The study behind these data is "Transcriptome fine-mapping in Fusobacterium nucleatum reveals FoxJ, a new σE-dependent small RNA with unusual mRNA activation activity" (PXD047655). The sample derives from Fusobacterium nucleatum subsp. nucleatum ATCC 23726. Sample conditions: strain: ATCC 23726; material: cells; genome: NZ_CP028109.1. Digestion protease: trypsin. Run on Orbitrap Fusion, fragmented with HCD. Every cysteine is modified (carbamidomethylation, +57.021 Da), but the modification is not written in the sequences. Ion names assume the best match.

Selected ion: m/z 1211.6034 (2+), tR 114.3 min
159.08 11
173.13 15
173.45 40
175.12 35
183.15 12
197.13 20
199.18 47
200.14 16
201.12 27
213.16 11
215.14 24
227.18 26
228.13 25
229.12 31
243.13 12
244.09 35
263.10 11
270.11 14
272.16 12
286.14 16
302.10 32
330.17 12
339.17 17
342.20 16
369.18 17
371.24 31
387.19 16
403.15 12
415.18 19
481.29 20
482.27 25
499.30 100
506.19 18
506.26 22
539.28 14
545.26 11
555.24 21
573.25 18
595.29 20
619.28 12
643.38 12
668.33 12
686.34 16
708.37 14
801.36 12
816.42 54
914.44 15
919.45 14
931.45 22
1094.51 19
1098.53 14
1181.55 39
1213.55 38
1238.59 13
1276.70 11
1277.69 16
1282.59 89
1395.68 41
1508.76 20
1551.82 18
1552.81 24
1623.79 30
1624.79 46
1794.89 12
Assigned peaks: [(175.12, "y1 +R"), (371.24, "y3 +PV"), (499.30, "y4 +Q"), (816.42, "y7 +TTD"), (931.45, "y8 +D"), (1094.51, "y9 +Y"), (1181.55, "y10 +S"), (1282.59, "y11 +T"), (1395.68, "y12 +I"), (1508.76, "y13 +L"), (1623.79, "y14 +D"), (1098.53, "y20^2"), (227.18, "b2 +LI"), (342.20, "b3 +D"), (686.34, "b7"), (914.44, "b9 +ID"), (481.29, "y4-H2O"), (668.33, "b7-H2O"), (199.18, "a2"), (159.08, "internal TG"), (197.13, "internal PV"), (201.12, "internal ID-CO"), (215.14, "internal IT"), (229.12, "internal ID"), (244.09, "internal DQ"), (272.16, "internal TGI"), (286.14, "internal IDG"), (302.10, "internal DGE"), (387.19, "internal TGID"), (403.15, "internal DGET"), (415.18, "internal IDGE"), (1624.79, "y14 isotope")]
Proposed sequence: LIDGETGIDLITSYDTTDQPVR, probability 99%
Mods: none
Calculated monoisotopic mass: 2421.1911 Da
Backbone bonds with an ion: 14 of 21
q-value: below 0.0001
Species: Fusobacterium nucleatum
Order not fixed by the main ion series: G4-G7, T16-D18, P20-V21